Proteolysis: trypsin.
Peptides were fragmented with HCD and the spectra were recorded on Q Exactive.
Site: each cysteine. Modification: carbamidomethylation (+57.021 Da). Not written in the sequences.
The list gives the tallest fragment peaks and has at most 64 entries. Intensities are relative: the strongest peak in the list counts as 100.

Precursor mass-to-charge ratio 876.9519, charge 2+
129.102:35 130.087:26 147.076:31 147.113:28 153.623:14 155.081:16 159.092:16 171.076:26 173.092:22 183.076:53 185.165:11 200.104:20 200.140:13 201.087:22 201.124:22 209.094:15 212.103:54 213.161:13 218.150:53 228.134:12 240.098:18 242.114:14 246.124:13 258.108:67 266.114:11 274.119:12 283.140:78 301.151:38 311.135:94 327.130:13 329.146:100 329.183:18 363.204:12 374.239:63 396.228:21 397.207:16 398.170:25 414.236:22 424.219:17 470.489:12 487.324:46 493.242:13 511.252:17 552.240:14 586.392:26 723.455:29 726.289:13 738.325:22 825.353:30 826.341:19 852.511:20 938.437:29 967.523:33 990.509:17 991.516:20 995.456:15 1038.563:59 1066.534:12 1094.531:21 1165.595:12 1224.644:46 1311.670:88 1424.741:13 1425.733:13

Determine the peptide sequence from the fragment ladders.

The precursor has m/z 876.9519 and charge 2+, which gives a neutral mass of 1751.889 Da.

From the C-terminus, the y series, with water plus one proton (19.018) as its origin:
y1 147.113: +128.095 = K
y2 218.150: +71.037 = A
y? 374.239: +156.089 = a gap that fits R, or G + V (order open)
y? 487.324: +113.085 = L/I
y? 586.392: +99.068 = V
y? 723.455: +137.063 = H
y? 967.523: +244.068 = a gap that fits D + E (order open)
y? 1038.563: +71.040 = A
y? 1224.644: +186.081 = W
y? 1311.670: +87.026 = S
y? 1424.741: +113.071 = L/I
From the last y ion up to MH+: 328.16 = a gap of unknown composition

Here is the b series, read from the N-terminus and starting from a proton (1.007):
b2 201.087: +200.080 = a gap that fits A + E (order open)
b3 258.108: +57.021 = G
b4 329.146: +71.038 = A

What the steps support is <200.080>GALSWA<244.068>HVL<156.089>AK; they leave the rest open. Leu and Ile weigh the same, so both are written L.

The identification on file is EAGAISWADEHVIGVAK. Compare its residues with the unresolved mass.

EA weighs 200.080, for the gap of 200.080.
DE weighs 244.070, for the gap of 244.068.
GV weighs 156.090, for the gap of 156.089.
The whole peptide comes to 1751.884 Da, against 1751.889 measured.

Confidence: high, 99%
Assigned peaks:
129.102 y1-H2O
130.087 y1-NH3
147.113 y1
159.092 immonium W
173.092 a2
183.076 b2-H2O
185.165 VI-CO internal
200.104 AGA internal
200.140 y2-H2O
201.087 b2
201.124 y2-NH3
213.161 VI internal
218.150 y2
228.134 GVA internal
240.098 b3-H2O
246.124 SW-CO internal
258.108 b3
274.119 SW internal
301.151 a4
311.135 b4-H2O
329.146 b4
329.183 GAIS internal
374.239 y4
424.219 b5-H2O
487.324 y5
511.252 b6-H2O
586.392 y6
723.455 y7
967.523 y9
1038.563 y10
1224.644 y11
1311.670 y12
1424.741 y13
1425.733 y13 isotope